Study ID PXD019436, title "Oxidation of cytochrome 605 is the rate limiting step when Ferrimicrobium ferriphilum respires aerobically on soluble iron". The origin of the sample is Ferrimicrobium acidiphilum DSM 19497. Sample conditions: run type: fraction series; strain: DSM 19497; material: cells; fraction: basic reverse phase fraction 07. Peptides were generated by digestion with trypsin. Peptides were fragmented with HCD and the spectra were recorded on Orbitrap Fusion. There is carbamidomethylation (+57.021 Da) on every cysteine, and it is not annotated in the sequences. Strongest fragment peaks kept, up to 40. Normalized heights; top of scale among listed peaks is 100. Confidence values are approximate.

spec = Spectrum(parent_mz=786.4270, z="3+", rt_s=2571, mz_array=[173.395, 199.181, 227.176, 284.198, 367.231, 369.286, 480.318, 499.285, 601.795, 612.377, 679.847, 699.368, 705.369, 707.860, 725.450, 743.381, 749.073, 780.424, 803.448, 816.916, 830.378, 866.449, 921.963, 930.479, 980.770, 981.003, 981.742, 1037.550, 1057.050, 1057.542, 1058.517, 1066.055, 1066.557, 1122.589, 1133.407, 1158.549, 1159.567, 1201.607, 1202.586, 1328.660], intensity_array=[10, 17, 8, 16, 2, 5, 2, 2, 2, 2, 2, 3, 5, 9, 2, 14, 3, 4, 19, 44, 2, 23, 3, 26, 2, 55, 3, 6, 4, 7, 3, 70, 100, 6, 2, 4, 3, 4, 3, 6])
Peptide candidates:
1. LLGLTQVFAGRPEGDPMSSLLR	very strong, 99%
Intensity explained: 86%
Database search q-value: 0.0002
Source protein: SCP-2 sterol transfer family protein (FEAC_06180, A0A0D8FW49)
Residues: 122-143
Species: Ferrimicrobium acidiphilum
Neutral mass: 2356.259 Da
Stretches of unproven order: G10-D15, P16-R22
Annotation: 803.448 y(7); 707.860 y(13)^2+; 743.381 y(14)^2+ +A; 816.916 y(15)^2+ +F; 866.449 y(16)^2+ +V; 930.479 y(17)^2+ +Q; 981.003 y(18)^2+ +T; 1037.550 y(19)^2+ +L; 1066.055 y(20)^2+ +G; 1122.589 y(21)^2+ +L; 227.176 b(2) +LL; 284.198 b(3) +G; 921.963 y(17)-NH3^2+; 1057.050 y(20)-H2O^2+; 1057.542 y(20)-NH3^2+; 480.318 b(5)-H2O; 199.181 a(2); 780.424 precursor-H2O^3+; 1066.557 y(20)^2+ isotope